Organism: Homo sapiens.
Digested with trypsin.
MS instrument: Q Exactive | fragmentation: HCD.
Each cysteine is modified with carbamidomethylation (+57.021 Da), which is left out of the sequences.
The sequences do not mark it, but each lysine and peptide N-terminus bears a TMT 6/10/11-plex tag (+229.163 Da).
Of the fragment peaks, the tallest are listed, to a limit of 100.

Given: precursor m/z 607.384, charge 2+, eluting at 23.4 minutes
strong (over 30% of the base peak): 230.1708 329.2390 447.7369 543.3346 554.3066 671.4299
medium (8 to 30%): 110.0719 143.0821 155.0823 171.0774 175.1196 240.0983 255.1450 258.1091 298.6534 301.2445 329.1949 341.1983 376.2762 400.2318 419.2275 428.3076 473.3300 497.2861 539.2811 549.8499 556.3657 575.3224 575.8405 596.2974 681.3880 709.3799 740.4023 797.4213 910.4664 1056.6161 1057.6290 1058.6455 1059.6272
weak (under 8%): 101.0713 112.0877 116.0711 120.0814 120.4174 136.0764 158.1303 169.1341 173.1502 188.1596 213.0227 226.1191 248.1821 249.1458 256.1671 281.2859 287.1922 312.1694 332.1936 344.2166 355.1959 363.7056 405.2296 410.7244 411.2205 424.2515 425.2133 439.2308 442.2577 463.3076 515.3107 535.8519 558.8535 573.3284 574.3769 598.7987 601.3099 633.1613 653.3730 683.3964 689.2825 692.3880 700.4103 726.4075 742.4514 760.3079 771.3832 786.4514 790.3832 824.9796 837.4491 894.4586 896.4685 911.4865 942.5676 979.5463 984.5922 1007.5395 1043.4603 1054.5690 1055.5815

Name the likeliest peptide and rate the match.
  VVDPTKP (prob. 98%)

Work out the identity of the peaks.
y1+ 116.0711
cleaved tag 230.1708
a1+ 301.2445
b1+ 329.2390
b2+ 428.3076
y2+ 473.3300
b3+ 543.3346
b6++ 549.8499
y3-H2O+ 556.3657
y3+ 574.3769
y4+ 671.4299
y5+ 786.4514

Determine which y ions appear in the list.
y1, y2, y3, y4 and y5.